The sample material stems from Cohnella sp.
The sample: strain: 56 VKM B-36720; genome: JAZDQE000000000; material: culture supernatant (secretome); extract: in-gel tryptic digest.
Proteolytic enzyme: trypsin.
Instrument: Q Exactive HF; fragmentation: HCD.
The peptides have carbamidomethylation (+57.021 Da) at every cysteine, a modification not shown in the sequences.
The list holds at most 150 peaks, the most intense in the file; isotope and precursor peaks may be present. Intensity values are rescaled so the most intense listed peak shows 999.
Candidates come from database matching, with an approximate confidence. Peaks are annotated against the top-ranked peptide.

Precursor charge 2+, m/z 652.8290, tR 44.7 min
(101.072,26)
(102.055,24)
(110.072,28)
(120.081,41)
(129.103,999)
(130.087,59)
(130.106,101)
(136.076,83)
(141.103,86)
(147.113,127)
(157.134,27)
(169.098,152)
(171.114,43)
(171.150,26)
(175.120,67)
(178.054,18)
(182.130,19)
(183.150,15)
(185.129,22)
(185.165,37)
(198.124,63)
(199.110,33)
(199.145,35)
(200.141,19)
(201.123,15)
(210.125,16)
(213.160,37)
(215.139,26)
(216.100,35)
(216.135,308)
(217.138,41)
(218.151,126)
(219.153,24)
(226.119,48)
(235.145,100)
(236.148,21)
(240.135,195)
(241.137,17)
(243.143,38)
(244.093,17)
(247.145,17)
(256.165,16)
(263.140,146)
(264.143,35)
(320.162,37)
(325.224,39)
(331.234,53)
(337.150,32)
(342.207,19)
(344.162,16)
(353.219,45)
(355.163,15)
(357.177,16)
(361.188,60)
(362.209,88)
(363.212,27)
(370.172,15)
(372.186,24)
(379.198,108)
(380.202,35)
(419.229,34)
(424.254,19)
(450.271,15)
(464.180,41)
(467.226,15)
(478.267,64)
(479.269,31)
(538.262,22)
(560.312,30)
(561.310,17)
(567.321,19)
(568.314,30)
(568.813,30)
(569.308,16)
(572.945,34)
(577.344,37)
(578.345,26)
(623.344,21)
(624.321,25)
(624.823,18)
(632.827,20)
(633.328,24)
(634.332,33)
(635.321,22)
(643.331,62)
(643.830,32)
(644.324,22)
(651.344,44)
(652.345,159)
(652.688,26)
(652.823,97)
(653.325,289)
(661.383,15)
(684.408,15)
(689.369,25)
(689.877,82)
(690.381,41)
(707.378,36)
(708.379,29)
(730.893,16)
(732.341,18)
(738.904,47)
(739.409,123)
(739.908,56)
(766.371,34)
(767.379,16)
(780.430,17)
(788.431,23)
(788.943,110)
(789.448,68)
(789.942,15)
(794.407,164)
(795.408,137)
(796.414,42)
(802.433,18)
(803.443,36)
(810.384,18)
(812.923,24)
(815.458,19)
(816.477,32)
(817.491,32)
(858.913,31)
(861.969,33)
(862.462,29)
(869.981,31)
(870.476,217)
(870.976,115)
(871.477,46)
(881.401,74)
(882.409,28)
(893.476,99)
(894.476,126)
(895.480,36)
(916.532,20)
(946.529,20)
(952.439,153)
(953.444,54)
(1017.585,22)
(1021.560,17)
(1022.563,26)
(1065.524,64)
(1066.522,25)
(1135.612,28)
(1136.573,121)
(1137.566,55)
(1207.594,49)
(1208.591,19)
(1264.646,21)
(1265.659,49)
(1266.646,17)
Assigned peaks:
mz,ion
175.120,y1
467.226,y3
538.262,y4
766.371,y6
881.401,y7
952.439,y8
1065.524,y9
1136.573,y10
1207.594,y11
169.098,b2
240.135,b3
353.219,b4
424.254,b5
141.103,a2
325.224,a4
102.055,E immonium
136.076,Y immonium
241.137,b3 iso1
767.379,y6 iso1
882.409,y7 iso1
953.444,y8 iso1
1066.522,y9 iso1
1137.566,y10 iso1
1208.591,y11 iso1
Top hit: PAALADDLAYER (confidence 99%)
Mods: none | Formula: C57H89N15O20 | Cleavages seen: 9 of 11 | Order not shown by the fragments: D7-L8, Y10-E11